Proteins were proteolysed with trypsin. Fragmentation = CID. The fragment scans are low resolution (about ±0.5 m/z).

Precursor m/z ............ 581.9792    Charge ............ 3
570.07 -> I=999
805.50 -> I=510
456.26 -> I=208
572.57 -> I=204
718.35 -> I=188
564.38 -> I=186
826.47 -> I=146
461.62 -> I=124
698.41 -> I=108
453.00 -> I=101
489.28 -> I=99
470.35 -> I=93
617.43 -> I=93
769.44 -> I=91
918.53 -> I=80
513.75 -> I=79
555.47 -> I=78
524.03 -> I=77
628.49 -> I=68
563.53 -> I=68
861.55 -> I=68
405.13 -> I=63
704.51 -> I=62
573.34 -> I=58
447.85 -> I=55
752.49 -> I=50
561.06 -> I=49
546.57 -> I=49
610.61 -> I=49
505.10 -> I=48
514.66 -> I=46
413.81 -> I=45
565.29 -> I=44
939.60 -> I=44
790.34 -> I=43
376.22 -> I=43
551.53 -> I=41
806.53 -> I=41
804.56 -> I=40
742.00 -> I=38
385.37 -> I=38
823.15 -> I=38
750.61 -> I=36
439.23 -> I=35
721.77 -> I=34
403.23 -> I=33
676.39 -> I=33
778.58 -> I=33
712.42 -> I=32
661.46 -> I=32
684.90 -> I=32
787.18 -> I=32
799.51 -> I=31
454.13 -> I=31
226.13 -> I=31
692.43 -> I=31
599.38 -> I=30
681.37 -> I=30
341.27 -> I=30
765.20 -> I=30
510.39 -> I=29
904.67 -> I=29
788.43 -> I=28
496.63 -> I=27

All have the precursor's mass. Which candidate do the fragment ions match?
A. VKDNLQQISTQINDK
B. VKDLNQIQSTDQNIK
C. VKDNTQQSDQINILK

Selected: A, VKDNLQQISTQINDK.

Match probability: 99%
Fragment matches:
| m/z | ion |
|---|---|
| 805.50 | y7 |
| 718.35 | y6 |
| 564.38 | b10++ |
| 826.47 | b7 |
| 461.62 | b8-H2O++ or b8-NH3++ |
| 698.41 | b6 |
| 489.28 | y4 |
| 470.35 | b8++ |
| 617.43 | y5 |
| 918.53 | y8 |
| 628.49 | b11++ |
| 413.81 | b7++ |
| 939.60 | b8 |
| 376.22 | y3 |
| 806.53 | y7 isotope |
| 742.00 | b13++ |
| 823.15 | y14++ |
| 439.23 | b4-H2O |
| 403.23 | y7++ |
| 684.90 | b12++ |
| 799.51 | b14++ |
| 599.38 | y5-H2O |
| 681.37 | b6-NH3 |